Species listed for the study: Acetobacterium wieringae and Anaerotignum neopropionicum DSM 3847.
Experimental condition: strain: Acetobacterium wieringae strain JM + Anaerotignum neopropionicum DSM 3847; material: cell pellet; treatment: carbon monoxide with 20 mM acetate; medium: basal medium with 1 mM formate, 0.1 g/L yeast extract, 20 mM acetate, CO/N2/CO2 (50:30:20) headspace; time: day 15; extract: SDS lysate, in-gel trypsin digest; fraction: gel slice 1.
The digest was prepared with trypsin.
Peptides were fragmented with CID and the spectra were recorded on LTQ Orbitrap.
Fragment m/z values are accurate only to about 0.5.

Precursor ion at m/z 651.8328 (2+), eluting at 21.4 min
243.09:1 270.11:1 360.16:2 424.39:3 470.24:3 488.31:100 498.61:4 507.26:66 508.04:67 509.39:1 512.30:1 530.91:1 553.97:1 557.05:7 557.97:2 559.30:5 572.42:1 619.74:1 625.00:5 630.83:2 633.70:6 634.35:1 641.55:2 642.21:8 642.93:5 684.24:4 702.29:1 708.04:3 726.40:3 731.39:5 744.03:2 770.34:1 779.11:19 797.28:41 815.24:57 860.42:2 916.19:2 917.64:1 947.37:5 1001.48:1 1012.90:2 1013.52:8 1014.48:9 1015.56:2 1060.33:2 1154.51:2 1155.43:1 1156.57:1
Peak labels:
* 488.31 = y4
* 559.30 = y5
* 731.39 = y7
* 860.42 = y8
* 947.37 = y9
* 815.24 = b8
* 470.24 = y4-H2O
* 642.21 = y6-H2O
* 726.40 = b7-H2O
* 642.93 = parent-H2O^2
Candidates, best first:
  ELLSEATAPPM[+15.9949]K | 0.99
Modifications: oxidation on M11
Chemical formula: C56H95N13O20S
Theoretical neutral mass: 1301.6537 Da
Mass error: -2.0 ppm
Matched intensity: 41%
Cleavages seen: 5 of 11
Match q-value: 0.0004
Residues the ladder does not order: E1-L3, A6-T7, P9-K12